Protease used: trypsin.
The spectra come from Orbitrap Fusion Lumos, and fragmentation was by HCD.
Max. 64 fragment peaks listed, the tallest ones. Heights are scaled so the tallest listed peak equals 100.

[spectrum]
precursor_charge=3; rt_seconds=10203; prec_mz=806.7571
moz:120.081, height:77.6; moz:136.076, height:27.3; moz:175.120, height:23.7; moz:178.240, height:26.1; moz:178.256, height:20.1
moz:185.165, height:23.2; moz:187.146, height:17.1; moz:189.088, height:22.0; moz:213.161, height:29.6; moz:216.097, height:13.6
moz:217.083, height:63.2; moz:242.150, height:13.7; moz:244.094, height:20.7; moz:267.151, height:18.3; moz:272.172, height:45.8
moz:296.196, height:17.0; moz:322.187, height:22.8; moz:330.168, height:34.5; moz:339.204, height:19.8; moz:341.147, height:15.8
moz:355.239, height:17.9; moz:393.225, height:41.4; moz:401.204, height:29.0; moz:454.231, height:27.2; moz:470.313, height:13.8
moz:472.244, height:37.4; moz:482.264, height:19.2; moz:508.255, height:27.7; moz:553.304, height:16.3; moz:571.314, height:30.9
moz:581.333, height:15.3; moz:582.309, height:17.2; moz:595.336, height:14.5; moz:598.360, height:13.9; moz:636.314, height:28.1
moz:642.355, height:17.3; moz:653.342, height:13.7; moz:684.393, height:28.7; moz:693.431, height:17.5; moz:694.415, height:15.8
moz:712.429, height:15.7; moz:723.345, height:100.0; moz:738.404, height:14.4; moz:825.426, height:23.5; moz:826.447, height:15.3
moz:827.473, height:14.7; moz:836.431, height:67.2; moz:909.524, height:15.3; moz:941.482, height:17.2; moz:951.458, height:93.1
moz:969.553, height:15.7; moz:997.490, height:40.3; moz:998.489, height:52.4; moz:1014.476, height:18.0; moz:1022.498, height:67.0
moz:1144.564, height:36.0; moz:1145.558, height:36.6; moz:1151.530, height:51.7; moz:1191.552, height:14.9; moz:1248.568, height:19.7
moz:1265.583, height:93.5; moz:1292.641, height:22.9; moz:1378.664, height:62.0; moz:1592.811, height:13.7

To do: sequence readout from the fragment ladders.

The precursor's neutral mass is 2417.249 Da, given m/z 806.7571 and charge 3+.

In the y series, reading runs from the C-terminus and begins at water plus a proton (19.018):
y1 175.120: +156.102 = R
y2 322.187: +147.067 = F
y3 393.225: +71.038 = A
y4 508.255: +115.030 = D
y5 636.314: +128.059 = Q
y6 723.345: +87.031 = S
y7 836.431: +113.086 = L/I
y8 951.458: +115.027 = D
y9 1022.498: +71.040 = A
y10 1151.530: +129.032 = E
y11 1265.583: +114.053 = N
y12 1378.664: +113.081 = L/I
y14 1592.811: +214.147 = a gap, perhaps L/I + T
Step from the last y ion to MH+: 825.45 = a gap, left open

b series, read from the N-terminus, beginning at a proton (1.007):
b2 217.083: +216.076 = a gap, perhaps D + T, or E + S
b3 330.168: +113.085 = L/I
b4 401.204: +71.036 = A
b5 472.244: +71.040 = A
b6 571.314: +99.070 = V
b7 684.393: +113.079 = L/I

Given the precursor mass, the b ion at 684.393 and the y ion at 1592.811 break bonds that are 142.06 apart: maybe A + A

Sequence with mass gaps: [216.076]LAAVL[142.06][214.147]LNEADLSQDAFR. L stands for leucine or isoleucine, which have the same mass.

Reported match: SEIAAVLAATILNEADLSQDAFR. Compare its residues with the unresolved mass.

The gap of 216.076 is SE, calculated 216.075.
The gap of 142.06 is AA, calculated 142.074.
The gap of 214.147 is TI, calculated 214.132.
Peptide mass: 2417.244 Da (calculated).

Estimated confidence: firm, 99%
Identified fragments: y1 at 175.12, y2 at 322.19, y3 at 393.23, y4 at 508.26, y5 at 636.31, y6 at 723.35, y7 at 836.43, y8 at 951.46, y9 at 1022.50, y10 at 1151.53, y11 at 1265.58, y12 at 1378.66, y14 at 1592.81, b2 at 217.08, b3 at 330.17, b4 at 401.20, b5 at 472.24, b6 at 571.31, b7 at 684.39, y11-17 at 1248.57, b5-18 at 454.23, b6-18 at 553.30, a2 at 189.09, int. VL-28 at 185.17, int. VL at 213.16, int. SQ at 216.10, int. AAV at 242.15, int. NE at 244.09, int. IAAV at 355.24, imm(F) at 120.08